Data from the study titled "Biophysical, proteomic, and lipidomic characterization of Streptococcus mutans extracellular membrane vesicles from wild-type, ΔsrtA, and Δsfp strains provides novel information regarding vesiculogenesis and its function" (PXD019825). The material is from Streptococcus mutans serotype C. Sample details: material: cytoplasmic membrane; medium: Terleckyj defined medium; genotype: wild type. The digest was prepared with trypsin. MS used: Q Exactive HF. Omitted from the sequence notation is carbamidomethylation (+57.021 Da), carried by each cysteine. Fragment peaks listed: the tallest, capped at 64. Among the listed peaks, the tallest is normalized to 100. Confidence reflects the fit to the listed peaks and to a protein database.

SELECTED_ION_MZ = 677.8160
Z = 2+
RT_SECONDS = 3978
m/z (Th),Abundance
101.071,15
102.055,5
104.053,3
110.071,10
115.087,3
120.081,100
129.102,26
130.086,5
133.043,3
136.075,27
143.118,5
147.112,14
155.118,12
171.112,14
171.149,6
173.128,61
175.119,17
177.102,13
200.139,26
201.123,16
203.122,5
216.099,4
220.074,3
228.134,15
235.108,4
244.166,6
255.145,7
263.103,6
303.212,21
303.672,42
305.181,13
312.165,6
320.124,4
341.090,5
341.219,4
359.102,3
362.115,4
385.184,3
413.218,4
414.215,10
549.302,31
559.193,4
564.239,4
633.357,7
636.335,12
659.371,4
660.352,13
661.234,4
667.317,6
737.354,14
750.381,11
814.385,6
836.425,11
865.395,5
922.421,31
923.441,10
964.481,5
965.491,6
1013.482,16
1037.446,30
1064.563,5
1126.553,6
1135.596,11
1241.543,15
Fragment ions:
  147.112 y_1
  305.181 y_3
  549.302 y_5
  636.335 y_6
  750.381 y_7
  865.395 y_8
  922.421 y_9
  1037.446 y_10
  1241.543 y_12
  171.112 b_2
  129.102 y_1-18
  130.086 y_1-17
  200.139 y_2-18
  201.123 y_2-17
  143.118 a_2
  320.124 internal GFD
  120.081 immonium F
Ranked matches:
* LGFDGDNSPFSAK | confident
Theoretical neutral mass: 1353.6201 Da
Bonds covered: 10 of 12
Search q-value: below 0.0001
Organism: Streptococcus mutans
Residues whose order the peaks leave open: P9-F10, S11-A12